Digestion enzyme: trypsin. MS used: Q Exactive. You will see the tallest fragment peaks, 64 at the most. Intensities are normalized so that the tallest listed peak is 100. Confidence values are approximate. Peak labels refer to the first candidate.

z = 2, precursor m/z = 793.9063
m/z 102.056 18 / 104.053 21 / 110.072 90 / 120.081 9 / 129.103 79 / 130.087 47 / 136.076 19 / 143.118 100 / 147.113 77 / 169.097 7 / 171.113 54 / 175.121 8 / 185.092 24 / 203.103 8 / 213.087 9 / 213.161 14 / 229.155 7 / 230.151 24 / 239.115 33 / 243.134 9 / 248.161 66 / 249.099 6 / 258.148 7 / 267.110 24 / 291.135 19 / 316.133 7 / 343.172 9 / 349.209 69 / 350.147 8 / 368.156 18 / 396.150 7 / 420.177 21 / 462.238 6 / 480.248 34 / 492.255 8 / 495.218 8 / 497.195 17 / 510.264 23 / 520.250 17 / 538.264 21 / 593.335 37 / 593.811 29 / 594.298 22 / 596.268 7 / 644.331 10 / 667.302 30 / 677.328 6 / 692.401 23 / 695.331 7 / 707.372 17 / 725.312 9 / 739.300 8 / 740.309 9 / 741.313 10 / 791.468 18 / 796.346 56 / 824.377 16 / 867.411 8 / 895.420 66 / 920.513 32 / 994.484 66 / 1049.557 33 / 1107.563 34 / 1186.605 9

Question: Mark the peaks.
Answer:
102.056 Imm-E
104.053 Imm-M
110.072 Imm-H
129.103 y1-H2O+
130.087 y1-NH3+
143.118 a2+
147.113 y1+
171.113 b2+
185.092 internal-TT-H2O
203.103 internal-TT
213.161 internal-VL
230.151 y2-H2O+
239.115 internal-TH
243.134 internal-IE
248.161 y2+
249.099 internal-HE-H2O
267.110 internal-HE
349.209 y3+
350.147 internal-ETH-H2O
368.156 internal-ETH
396.150 internal-HEE
462.238 y4-H2O+
480.248 y4+
495.218 internal-HEEV
510.264 a5+
520.250 b5-H2O+
538.264 b5+
593.335 y5+
593.811 y10++
644.331 y11++
667.302 b6+
692.401 y6+
791.468 y7+
796.346 b7+
895.420 b8+
920.513 y8+
994.484 b9+
1049.557 y9+
1107.563 b10+
1186.605 y10+

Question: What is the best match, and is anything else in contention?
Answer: GIETHEEVVLMTTK
Confidence: 99%
Other candidates: none

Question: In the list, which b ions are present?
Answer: b2, b5, b6, b7, b8, b9 and b10.

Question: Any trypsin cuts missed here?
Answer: No missed sites.

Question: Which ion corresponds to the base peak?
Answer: Peak at m/z 143.118, assigned a2+: the first 2 residues (GI), charge 1+, minus CO.

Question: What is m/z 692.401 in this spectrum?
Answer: The ion y6+ accounts for m/z 692.401: the last 6 residues (VLMTTK), charge 1+.